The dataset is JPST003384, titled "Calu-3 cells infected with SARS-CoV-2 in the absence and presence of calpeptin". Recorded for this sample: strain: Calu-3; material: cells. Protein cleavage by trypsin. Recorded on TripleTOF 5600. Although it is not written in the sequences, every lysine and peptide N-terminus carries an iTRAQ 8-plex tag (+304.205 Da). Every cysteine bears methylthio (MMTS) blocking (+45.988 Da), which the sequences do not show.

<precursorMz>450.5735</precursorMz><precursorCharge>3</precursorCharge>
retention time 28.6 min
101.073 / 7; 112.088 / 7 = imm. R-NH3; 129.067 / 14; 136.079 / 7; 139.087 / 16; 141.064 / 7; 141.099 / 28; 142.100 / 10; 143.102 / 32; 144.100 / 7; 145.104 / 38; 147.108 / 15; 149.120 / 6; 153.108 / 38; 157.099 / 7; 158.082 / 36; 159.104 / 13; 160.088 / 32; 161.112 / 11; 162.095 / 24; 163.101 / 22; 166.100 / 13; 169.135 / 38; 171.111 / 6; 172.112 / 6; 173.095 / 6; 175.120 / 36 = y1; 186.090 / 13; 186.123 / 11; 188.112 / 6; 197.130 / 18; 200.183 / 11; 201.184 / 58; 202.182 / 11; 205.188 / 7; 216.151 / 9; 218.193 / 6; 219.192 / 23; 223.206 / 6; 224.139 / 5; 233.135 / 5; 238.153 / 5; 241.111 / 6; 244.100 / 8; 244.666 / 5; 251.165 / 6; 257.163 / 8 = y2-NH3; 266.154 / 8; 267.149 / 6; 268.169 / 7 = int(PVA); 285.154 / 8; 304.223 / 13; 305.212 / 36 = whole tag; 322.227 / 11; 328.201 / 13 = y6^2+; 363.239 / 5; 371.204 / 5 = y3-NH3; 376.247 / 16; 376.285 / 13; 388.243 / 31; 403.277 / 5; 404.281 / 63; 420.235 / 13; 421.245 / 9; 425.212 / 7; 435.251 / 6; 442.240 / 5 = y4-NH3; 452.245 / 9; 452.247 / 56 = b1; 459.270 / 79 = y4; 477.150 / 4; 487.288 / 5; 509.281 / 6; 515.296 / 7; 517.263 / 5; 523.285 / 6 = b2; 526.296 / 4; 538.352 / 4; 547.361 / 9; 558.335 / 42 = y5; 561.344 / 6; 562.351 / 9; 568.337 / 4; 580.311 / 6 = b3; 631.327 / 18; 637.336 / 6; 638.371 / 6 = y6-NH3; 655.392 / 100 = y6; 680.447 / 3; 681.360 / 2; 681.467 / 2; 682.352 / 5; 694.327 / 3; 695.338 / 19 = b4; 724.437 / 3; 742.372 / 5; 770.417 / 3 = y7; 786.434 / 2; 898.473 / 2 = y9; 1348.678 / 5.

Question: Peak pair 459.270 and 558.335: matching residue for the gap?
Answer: The difference is 99.065, which corresponds to valine (V), residue mass 99.068.

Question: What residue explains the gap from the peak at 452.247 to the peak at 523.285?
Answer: Delta = 71.038; match: alanine (A) (residue mass 71.037).

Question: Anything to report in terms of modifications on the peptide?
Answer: Yes, it bears oxidation on M1.

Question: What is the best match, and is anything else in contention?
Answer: M(ox)AGDPVANVR [strong]